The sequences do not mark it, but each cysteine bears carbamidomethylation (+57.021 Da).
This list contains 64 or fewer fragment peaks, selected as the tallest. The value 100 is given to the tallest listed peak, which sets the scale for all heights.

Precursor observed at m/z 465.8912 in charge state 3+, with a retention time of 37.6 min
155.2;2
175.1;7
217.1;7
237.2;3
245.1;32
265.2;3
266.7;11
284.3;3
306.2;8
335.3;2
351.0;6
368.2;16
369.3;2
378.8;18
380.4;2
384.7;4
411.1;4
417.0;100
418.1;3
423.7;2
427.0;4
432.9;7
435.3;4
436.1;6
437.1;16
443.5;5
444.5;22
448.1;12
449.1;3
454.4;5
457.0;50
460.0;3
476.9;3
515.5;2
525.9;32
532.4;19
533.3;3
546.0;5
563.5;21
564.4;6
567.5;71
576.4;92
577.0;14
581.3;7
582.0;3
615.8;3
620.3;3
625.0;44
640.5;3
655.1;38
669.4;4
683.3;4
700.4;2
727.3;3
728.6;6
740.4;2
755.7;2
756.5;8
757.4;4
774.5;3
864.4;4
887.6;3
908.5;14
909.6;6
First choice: FPTYFAHPEMR, 99%
Mods: none | Calculated monoisotopic mass: 1394.6441 Da | Precursor mass error: +5.5 ppm | Explained intensity: 61% | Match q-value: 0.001 | Taxon: Rhizobium johnstonii | Observed mass: 1394.652 Da | Stretches of unproven order: P8-E9
Assigned peaks:
- 417.0: y10^3
- 576.4: y9^2
- 567.5: y9-H2O^2
- 625.0: y10^2
- 525.9: y8^2
- 245.1: b2
- 444.5: y7^2
- 532.4: y4
- 378.8: y9-H2O^3
- 266.7: y4^2
- 306.2: y2
- 175.1: y1
- 432.9: b7^2
- 217.1: a2
- 669.4: y5
- 864.4: b7
- 533.3: y4 isotope
- 887.6: y7
- 727.3: b6
- 335.3: y5^2
- 740.4: y6

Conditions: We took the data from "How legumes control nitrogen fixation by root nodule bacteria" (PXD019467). Organism(s): Rhizobium johnstonii 3841. The sample: strain: 3841; material: bacterial cells (nodule bacteroids mixed with free-living cells); mix: unlabelled pea nodule bacteroids vs 15N-labelled free-living cells (AMS with succinate). The digesting enzyme was trypsin. Acquisition details: instrument LTQ Orbitrap, fragmentation CID. Fragment m/z values are accurate only to about 0.5.